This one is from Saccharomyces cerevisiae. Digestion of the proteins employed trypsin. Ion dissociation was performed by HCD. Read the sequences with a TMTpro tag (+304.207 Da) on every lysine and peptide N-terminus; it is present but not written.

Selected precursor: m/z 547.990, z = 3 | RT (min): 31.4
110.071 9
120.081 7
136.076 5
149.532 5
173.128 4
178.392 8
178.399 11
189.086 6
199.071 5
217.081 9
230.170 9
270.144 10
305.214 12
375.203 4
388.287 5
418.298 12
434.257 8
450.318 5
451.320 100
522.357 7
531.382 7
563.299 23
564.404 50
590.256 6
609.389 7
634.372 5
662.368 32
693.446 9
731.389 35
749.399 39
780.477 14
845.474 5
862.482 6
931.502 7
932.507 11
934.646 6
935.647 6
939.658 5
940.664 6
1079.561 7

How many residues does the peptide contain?
Peptide length = 9 residues.

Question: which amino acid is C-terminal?
K, that is, lysine.

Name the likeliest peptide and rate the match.
EEVSISELK
Estimated confidence: confident, 99%
Alternative assignments: nothing close

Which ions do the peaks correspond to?
451.32 y1; 564.40 y2; 693.45 y3; 780.48 y4; 434.26 b1; 563.30 b2; 662.37 b3; 749.40 b4; 862.48 b5; 731.39 b4-H2O; 931.50 b6-H2O; 634.37 a3; 189.09 internal SE-CO; 199.07 internal SE-H2O; 217.08 internal SE; 305.21 whole tag

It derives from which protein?
Golgin IMH1 (IMH1, Q06704), residues 203 to 211.

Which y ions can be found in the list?
y1, y2, y3 and y4.

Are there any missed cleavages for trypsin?
None.